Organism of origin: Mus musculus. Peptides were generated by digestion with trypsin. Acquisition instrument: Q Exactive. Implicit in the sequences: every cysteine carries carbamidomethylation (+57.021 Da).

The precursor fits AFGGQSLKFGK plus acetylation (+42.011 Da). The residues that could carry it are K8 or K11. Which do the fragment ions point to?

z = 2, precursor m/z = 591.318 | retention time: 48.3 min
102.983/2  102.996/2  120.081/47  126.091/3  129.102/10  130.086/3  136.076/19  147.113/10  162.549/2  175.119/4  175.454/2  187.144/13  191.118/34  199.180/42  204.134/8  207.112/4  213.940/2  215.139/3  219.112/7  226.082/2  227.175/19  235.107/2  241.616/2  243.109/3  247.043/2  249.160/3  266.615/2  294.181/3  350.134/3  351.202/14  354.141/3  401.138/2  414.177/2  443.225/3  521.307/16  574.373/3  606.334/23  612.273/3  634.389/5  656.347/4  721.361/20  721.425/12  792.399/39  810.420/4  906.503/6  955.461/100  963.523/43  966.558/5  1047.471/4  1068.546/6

On the basis of y1+ at 147.113, y2+ at 204.134 and y3+ at 351.202, the site that fits is K8, not K11. The modification is on K8: AFGGQSLK[+42.0106]FGK.

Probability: 0.99
Peak identities: imm(F) 120.08; y9+ 963.52; a2+ 191.12; y4+ 521.31; y3+ 351.20; y6+ 721.43; y1-H2O+ 129.10; y1+ 147.11; y2+ 204.13; b2+ 219.11; y8+ 906.50; y5+ 634.39; imm(K(ac)-NH3) 126.09; y1-NH3+ 130.09; internal GGQ 243.11